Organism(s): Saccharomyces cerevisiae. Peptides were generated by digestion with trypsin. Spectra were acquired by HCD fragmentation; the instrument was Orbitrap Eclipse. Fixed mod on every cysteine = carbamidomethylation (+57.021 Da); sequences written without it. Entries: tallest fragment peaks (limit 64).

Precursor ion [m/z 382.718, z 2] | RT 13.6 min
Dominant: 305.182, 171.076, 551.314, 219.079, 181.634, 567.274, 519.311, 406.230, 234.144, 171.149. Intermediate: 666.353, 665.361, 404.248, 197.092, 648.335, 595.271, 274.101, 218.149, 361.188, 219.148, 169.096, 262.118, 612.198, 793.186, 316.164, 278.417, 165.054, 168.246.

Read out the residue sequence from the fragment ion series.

The precursor sits at m/z 382.718 with charge 2+, so the neutral mass is 763.421 Da.

The y-ion series, read from the C-terminus, with a start of 19.018 (water plus a proton):
y2 234.144: +215.126 = perhaps K + S (order unknown)
y3 305.182: +71.038 = A
y4 404.248: +99.066 = V
y5 551.314: +147.066 = F
y6 665.361: +114.047 = N
Delta mass, final y ion to intact peptide (MH+): 99.07 = V

Result: VNFVA[215.126], incomplete where a mass is shown.

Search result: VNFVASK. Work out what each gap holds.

SK accounts for the 215.126 gap (calc. 215.127).
The peptide's calculated mass is 763.423 Da.

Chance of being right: 0.99
Fragment annotation: y2 = 234.144 | y3 = 305.182 | y4 = 404.248 | y5 = 551.314 | y6 = 665.361 | b3 = 361.188 | y6-NH3 = 648.335 | b2-NH3 = 197.092